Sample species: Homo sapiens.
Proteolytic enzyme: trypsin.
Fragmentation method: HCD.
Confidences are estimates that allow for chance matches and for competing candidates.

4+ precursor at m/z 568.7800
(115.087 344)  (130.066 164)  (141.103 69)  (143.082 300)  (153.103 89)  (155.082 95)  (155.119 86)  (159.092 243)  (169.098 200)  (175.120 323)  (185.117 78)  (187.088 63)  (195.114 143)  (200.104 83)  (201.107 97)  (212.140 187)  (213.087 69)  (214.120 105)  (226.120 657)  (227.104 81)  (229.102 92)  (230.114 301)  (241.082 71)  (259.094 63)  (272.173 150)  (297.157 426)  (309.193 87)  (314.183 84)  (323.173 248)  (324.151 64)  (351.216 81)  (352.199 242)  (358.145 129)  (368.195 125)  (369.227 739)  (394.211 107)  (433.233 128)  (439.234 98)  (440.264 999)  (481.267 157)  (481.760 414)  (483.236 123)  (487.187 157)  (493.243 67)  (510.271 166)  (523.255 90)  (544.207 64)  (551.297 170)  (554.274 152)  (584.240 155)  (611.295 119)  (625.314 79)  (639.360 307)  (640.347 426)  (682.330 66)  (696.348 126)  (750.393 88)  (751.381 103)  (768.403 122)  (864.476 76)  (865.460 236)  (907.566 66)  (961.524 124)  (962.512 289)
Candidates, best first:
1. AAAPQAWAGPMEEPPQAQ(deam)APPR | weak
2. AAAPQAWAGPMEEPPQ(deam)AQAPPR | weak
Too few site-determining ions to place the modification firmly.
From protein: Drebrin (DBN1, Q16643)
Protein positions: 391-412
Protein's organism: Homo sapiens
Fragment matches, taking the likeliest candidate:
(115.087 344)[a2]  (130.066 164)[none]  (141.103 69)[int AP-28]  (143.082 300)[b2]  (153.103 89)[none]  (155.082 95)[int GP]  (155.119 86)[none]  (159.092 243)[Imm-W]  (169.098 200)[int AP]  (175.120 323)[y1]  (185.117 78)[y3^2]  (187.088 63)[none]  (195.114 143)[int PP]  (200.104 83)[int QA]  (201.107 97)[int PM-28]  (212.140 187)[none]  (213.087 69)[none]  (214.120 105)[b3]  (226.120 657)[int PQ]  (227.104 81)[int EP]  (229.102 92)[int PM]  (230.114 301)[none]  (241.082 71)[int EE-18]  (259.094 63)[int EE]  (272.173 150)[y2]  (297.157 426)[int APQ]  (309.193 87)[none]  (314.183 84)[none]  (323.173 248)[int PPQ]  (324.151 64)[none]  (351.216 81)[y3-18]  (352.199 242)[y3-17]  (358.145 129)[int PME]  (368.195 125)[int AAPQ]  (369.227 739)[y3]  (394.211 107)[int PPQA]  (433.233 128)[y8^2]  (439.234 98)[b5]  (440.264 999)[y4]  (481.267 157)[none]  (481.760 414)[y9^2]  (483.236 123)[int PQAW]  (487.187 157)[int PMEE]  (493.243 67)[b6-17]  (510.271 166)[b6]  (523.255 90)[int PPQAQ(deam)]  (544.207 64)[none]  (551.297 170)[none]  (554.274 152)[int PQAWA]  (584.240 155)[int PMEEP]  (611.295 119)[int PQAWAG]  (625.314 79)[none]  (639.360 307)[none]  (640.347 426)[y6]  (682.330 66)[none]  (696.348 126)[b7]  (750.393 88)[none]  (751.381 103)[y7-17]  (768.403 122)[y7]  (864.476 76)[none]  (865.460 236)[y8]  (907.566 66)[none]  (961.524 124)[none]  (962.512 289)[y9]